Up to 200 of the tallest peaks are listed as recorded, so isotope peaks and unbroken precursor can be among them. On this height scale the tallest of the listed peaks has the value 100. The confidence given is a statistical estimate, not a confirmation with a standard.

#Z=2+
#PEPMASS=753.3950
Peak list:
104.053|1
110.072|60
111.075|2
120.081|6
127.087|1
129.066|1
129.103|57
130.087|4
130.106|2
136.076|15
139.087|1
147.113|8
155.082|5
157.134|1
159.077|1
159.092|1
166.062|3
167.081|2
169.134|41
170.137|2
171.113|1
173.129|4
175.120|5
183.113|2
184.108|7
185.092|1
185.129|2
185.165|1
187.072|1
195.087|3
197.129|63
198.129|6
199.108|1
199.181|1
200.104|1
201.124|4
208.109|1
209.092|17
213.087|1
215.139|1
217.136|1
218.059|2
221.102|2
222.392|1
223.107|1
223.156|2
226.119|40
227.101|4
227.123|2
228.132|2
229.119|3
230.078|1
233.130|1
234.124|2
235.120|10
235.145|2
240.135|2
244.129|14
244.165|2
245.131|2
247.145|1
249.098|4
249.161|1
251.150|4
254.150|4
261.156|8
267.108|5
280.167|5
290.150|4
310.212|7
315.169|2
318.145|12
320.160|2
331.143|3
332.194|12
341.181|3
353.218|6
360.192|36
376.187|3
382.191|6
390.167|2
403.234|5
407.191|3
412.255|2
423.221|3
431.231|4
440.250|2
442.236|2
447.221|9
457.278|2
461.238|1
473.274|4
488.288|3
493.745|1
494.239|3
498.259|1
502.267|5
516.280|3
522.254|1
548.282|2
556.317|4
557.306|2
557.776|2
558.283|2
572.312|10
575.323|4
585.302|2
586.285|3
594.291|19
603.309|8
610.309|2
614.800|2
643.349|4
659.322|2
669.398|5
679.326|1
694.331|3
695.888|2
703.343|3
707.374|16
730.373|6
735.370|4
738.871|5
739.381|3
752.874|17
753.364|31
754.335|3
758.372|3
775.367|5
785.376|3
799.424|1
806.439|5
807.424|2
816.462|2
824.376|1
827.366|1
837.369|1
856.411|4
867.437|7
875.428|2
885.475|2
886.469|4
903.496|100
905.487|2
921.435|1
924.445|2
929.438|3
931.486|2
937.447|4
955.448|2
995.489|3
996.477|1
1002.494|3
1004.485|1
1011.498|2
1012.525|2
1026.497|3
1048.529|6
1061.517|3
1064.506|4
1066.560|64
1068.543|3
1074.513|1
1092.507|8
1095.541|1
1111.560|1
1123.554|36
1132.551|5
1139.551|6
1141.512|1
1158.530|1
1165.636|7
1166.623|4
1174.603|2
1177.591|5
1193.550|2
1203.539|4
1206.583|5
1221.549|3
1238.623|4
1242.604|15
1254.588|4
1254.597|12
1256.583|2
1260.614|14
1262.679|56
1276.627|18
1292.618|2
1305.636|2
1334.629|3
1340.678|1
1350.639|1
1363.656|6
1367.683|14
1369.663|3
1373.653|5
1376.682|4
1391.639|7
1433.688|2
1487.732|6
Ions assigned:
* 147.113 = y1 +K
* 261.156 = y2 +N
* 332.194 = y3 +A
* 447.221 = y4 +D
* 594.291 = y5 +F
* 707.374 = y6 +I
* 806.439 = y7 +V
* 903.496 = y8 +P
* 1066.560 = y9 +Y
* 1165.636 = y10 +V
* 1262.679 = y11 +P
* 695.888 = y12^2 +K
* 244.129 = b2 +DK
* 341.181 = b3 +P
* 440.250 = b4 +V
* 603.309 = b5 +Y
* 129.103 = y1-H2O
* 130.087 = y1-NH3
* 315.169 = y3-NH3
* 886.469 = y8-NH3
* 226.119 = b2-H2O
* 227.101 = b2-NH3
* 423.221 = b4-NH3
* 585.302 = b5-H2O
* 586.285 = b5-NH3
* 412.255 = a4
* 575.323 = a5
* 310.212 = internal PVI
* 360.192 = internal PVY
* 376.187 = internal IFD
* 473.274 = internal YPVI
* 488.288 = internal KPVY
* 556.317 = internal PVYPV
* 572.312 = internal PVIFD
* 643.349 = internal PVIFDA
* 669.398 = internal PVYPVI
* 120.081 = F immonium
* 136.076 = Y immonium
* 130.106 = y1-H2O iso1
* 227.123 = b2-H2O iso1
* 245.131 = b2 iso1
Candidate: DKPVYPVIFDANK
Conf.: fairly high, 90%
Lower-ranked matches: none
Modified residues: none
Molecular formula: C71H108N16O20
Precursor error: -11.4 ppm
Share of listed intensity explained: 43%
Backbone bonds with an ion: 12 of 12
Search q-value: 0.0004
From protein: phenylalanine--tRNA ligase (SMACR_05125, A0A8S8ZUV8)
Location: 207-219
Neutral mass: 1504.775 Da

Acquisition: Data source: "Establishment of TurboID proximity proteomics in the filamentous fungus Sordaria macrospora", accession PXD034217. The sample was obtained from Sordaria macrospora. Recorded for this sample: material: mycelium; medium: Sordaria Westergaard's medium with 50 nM biotin and 40 mg/L arginine; time: 4 days growth; treatment: biotin boost 10 µM, 30 min; extract: biotin affinity purification (Strep-Tactin). The peptides come from proteins digested with trypsin. Instrument = Q Exactive HF. The peak lists were processed by MaxQuant, which moves fragments of known charge to their 1+ m/z.